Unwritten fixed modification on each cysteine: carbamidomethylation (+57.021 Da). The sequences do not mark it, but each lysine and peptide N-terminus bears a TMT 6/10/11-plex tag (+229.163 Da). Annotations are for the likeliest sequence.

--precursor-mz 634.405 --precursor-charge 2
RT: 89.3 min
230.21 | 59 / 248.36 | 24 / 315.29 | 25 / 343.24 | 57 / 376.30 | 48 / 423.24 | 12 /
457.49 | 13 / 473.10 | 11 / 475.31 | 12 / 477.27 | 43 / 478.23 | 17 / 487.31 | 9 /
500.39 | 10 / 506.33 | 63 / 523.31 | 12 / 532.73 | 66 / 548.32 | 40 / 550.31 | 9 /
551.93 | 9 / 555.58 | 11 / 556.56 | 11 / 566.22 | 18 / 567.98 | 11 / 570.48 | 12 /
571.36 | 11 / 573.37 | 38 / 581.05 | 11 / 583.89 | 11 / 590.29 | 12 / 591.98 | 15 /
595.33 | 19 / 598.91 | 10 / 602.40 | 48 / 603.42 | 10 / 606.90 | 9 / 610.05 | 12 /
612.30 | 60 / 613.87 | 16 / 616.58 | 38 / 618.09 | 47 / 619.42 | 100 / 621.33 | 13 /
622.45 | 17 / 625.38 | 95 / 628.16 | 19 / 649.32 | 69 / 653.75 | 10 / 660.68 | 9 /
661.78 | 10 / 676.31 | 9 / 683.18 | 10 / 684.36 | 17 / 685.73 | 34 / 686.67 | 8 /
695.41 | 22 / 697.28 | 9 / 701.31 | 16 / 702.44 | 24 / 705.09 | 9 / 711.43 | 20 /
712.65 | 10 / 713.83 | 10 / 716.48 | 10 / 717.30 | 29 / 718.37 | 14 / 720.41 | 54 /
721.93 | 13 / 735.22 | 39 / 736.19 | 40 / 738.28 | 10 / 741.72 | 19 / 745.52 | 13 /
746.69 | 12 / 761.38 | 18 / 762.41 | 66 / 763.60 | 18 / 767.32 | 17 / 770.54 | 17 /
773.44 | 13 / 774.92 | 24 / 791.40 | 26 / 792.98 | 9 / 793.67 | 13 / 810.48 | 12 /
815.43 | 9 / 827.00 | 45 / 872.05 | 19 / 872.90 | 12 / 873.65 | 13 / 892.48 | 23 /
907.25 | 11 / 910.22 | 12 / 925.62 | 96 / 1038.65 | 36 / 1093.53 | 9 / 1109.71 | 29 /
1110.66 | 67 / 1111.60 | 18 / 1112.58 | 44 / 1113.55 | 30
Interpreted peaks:
  315.29 a1
  343.24 b1
  376.30 y1
  477.27 y2
  506.33 b2
  548.32 y3
  619.42 b3
  625.38 precursor-H2O^2+
  649.32 y4
  702.44 b4-H2O
  720.41 b4
  762.41 y5
  763.60 y5 isotope
  773.44 b5-H2O
  791.40 b5
  892.48 b6
  925.62 y6
Peptide call: LYLTATK, probability 99%
PTMs: only the fixed ones
Formula: C54[13C]8H104N10[15N]2O15
Monoisotopic mass: 1266.7953 Da
Protein's organism: Paratrimastix pyriformis
Measured neutral mass: 1266.795 Da

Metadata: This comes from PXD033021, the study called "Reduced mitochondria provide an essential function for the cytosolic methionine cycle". organism=Paratrimastix pyriformis. The sample: material: cells; tmt channels: differential centrifugation subcellular fractions (LOPIT). Cleaved with trypsin. Recorded with CID fragmentation (instrument: Orbitrap Fusion). Fragment masses are of low resolution, good to about 0.5 m/z.